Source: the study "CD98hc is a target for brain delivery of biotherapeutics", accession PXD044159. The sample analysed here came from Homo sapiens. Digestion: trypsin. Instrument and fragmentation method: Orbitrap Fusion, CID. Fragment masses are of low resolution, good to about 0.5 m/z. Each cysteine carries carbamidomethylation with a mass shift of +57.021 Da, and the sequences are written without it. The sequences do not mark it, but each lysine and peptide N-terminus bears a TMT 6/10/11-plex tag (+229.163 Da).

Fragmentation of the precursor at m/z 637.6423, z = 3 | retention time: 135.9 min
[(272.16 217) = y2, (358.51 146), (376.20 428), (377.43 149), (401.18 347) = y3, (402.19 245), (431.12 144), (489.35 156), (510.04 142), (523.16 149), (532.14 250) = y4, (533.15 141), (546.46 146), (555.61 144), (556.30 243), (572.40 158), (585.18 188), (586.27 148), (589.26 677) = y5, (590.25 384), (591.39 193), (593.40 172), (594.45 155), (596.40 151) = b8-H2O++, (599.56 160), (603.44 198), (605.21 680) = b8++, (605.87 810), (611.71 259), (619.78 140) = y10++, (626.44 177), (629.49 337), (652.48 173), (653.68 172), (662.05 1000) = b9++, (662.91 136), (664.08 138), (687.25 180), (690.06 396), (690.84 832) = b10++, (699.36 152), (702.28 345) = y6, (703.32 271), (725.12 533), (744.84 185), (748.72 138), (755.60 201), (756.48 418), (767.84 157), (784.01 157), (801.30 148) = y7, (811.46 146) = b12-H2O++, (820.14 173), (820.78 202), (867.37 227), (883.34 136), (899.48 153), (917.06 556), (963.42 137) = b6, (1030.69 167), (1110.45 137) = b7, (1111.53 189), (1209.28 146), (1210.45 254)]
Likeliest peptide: ISDEECFVLGMEPR - 90%
PTMs: only the fixed ones | Elemental formula: C79[13C]4H132N19[15N]O27S2 | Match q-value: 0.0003 | Protein match: DNA-directed RNA polymerase II subunit RPB1 (POLR2A, P24928) | Protein positions: 228-241 | Neutral mass: 1909.905 Da | Stretches of unproven order: I1-E4, E5-C6, P13-R14